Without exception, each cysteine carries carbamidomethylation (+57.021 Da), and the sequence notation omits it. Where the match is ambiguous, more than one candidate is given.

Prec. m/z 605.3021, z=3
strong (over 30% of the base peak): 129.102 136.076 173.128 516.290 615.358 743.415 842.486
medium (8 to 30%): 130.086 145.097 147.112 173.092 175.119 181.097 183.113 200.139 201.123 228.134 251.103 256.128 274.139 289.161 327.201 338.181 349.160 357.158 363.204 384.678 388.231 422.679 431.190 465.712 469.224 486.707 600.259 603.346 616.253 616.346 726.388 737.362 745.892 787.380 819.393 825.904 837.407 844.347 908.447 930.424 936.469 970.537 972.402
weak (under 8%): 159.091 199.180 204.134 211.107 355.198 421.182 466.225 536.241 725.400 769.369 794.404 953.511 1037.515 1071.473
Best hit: TVHMM(+15.99)PMQVQVQVNR
Confidence: weak
Lower-ranked matches: TVHMMPM(+15.99)QVQVQVNR, weak
Assigned peaks, assuming the first:
y6 743.415
y5 615.358
y4 516.290
y7 842.486
a2 173.128
b6^2+ 357.158
y6-17 726.388
b8 972.402
y1 175.119
y3 388.231
b7 844.347
b5 616.253
b8^2+ 486.707
b2 201.123
internal QV 228.134
b3 338.181
b2-18 183.113
b4 469.224
b7^2+ 422.679
y8 970.537
y2 289.161
internal VQV 327.201
internal QV-28 200.139
b9^2+ 536.241
b9 1071.473
y8-17 953.511

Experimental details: The proteins were cleaved with trypsin.